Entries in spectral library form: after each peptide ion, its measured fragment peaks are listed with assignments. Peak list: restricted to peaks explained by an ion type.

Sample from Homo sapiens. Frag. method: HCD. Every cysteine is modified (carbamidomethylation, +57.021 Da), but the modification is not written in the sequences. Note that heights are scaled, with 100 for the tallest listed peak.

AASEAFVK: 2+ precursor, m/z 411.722
115.087 = 48 <a2> | 120.081 = 23 <immonium F> | 129.103 = 24 <y1-H2O> | 130.087 = 9 <y1-NH3> | 143.082 = 33 <b2> | 147.113 = 18 <y1> | 246.182 = 16 <y2> | 288.120 = 23 <int(ASE)> | 393.249 = 14 <y3> | 435.188 = 21 <int(SEAF)>
464.288 = 34 <y4> | 593.328 = 12 <y5> | 680.362 = 100 <y6> | 751.400 = 17 <y7>
Confidence in the match: 99%